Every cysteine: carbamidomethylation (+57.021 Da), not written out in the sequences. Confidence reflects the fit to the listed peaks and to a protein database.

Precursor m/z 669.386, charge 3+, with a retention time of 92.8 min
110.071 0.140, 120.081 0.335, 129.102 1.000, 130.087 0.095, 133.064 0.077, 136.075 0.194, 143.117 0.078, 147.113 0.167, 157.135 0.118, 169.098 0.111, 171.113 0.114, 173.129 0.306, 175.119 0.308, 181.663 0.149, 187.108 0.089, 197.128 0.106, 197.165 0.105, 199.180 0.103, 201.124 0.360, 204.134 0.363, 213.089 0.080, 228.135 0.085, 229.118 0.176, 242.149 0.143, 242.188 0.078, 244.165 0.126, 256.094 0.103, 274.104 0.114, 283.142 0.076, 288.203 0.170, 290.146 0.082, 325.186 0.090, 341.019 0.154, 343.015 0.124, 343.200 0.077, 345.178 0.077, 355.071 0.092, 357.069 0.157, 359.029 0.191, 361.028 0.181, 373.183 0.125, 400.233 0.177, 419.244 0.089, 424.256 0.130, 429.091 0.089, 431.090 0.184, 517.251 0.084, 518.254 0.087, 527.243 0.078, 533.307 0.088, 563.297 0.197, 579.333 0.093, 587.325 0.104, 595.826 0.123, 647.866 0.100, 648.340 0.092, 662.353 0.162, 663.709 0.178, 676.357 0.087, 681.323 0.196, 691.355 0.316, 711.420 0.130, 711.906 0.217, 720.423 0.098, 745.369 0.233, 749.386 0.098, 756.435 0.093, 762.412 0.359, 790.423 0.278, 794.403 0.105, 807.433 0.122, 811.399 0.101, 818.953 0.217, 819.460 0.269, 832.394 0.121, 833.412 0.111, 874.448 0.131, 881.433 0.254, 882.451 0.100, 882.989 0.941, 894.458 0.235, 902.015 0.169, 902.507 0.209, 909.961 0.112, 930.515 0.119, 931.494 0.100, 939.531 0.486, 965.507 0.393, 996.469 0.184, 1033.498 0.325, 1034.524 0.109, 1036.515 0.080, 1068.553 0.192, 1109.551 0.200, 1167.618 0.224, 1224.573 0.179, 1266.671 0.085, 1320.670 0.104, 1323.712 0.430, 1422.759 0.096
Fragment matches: y1 at 147.11, y2 at 204.13, y7 at 811.40, y9 at 1068.55, y10 at 1167.62, y11 at 1266.67, y12 at 1323.71, y12++ at 662.35, y13 at 1422.76, y14++ at 762.41, y15++ at 818.95, y17++ at 882.99, y18++ at 939.53, b2 at 242.19, b17++ at 902.02, b18++ at 930.52, y1-H2O at 129.10, y1-NH3 at 130.09, y2-NH3 at 187.11, prec-NH3+++ at 663.71, int(LGA) at 242.15, int(GALT) at 343.20, imm. F at 120.08, y15++ iso1 at 819.46
First choice: KLGALTVGVVTRPFSFEGK [secure, 99%]
Mods: none
Formula: C93H152N24O25
Calculated monoisotopic mass: 2005.1360 Da
Explained intensity: 36%
Backbone bonds with an ion: 12 of 18
Protein's organism: Mycobacterium tuberculosis
Residues the ladder does not order: G3-A4, T11-R12, P13-E17

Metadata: The sample material stems from Mycobacterium tuberculosis H37Rv. Proteolytic enzyme: trypsin. The mass spectrometer was Orbitrap Eclipse.